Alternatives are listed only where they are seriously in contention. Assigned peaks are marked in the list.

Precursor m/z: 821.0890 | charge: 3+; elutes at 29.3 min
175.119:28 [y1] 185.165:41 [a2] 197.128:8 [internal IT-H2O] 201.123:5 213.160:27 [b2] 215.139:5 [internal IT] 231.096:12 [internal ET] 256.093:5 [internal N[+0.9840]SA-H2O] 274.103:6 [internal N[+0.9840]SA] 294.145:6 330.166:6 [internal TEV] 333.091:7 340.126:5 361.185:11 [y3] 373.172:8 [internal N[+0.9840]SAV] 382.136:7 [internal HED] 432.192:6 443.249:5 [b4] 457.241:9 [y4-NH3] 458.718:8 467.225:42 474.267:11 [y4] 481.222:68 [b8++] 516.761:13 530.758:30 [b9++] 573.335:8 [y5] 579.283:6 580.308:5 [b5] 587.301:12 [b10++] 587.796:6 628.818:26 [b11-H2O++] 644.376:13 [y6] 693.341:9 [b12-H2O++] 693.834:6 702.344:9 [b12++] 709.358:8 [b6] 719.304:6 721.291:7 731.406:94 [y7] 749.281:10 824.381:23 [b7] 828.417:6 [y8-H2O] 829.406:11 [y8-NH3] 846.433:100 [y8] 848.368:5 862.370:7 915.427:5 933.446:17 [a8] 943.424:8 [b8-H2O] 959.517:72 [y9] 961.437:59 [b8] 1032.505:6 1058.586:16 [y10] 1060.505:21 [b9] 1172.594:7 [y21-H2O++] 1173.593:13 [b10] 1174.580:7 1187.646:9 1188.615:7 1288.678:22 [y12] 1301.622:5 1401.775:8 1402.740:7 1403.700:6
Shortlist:
* VLETHEDHVITEVLN[+0.9840]SAVIGER (0.99)
Molecular formula: C106H173N29O38 | Calculated monoisotopic mass: 2460.2496 Da | Matched intensity: 80% | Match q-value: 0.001 | From protein: Pyruvate kinase (PF3D7_0626800, C6KTA4) | Protein positions: 169-190 | Order not shown by the fragments: V1-L2, E3-T4, T11-E12, G20-E21

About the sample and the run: Sample source (organism): Plasmodium falciparum 3D7. The sample: genotype: episomal PfRbx1-myc expression; treatment: Myc-Trap immunoprecipitation; extract: anti-Myc immunoprecipitate eluate. The digest was prepared with trypsin. MS/MS on Q Exactive HF, fragmentation by HCD.